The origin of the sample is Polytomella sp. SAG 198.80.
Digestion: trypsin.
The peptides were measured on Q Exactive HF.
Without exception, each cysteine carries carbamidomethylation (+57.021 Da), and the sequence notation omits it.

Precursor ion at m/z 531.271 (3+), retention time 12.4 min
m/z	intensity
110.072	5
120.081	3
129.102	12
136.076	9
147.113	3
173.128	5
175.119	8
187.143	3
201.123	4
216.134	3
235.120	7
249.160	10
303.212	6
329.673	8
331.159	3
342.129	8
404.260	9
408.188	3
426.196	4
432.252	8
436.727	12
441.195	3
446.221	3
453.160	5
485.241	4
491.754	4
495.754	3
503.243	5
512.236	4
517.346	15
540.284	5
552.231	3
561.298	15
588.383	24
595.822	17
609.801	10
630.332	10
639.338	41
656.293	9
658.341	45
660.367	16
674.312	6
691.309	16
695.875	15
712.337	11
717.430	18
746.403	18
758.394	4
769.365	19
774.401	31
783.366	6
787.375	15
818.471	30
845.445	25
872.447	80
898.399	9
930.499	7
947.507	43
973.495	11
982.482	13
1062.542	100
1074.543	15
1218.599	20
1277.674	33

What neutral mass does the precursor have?
Multiplying (m/z − 1.00728) by 3 gives a neutral mass of 1590.791 Da.

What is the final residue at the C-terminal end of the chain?
Residue: arginine (R).

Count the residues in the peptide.
Number of residues: 14.

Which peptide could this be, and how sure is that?
YLPGSTTPDVEEKR
ID confidence: very high
Lower-ranked matches: nothing close

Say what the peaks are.
| m/z | ion |
|---|---|
| 136.076 | Imm-Y |
| 175.119 | y1 |
| 249.160 | a2 |
| 303.212 | y2 |
| 432.252 | y3 |
| 436.727 | y7^2 |
| 441.195 | internal PDVE |
| 561.298 | y4 |
| 609.801 | y11^2 |
| 660.367 | y5 |
| 872.447 | y7 |
| 973.495 | y8 |
| 1074.543 | y9 |
| 1218.599 | y11 |

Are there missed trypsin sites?
Count: 1. Location: after K13.

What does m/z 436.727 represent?
The peak at m/z 436.727 is y7^2: the last 7 residues (PDVEEKR), charge 2+.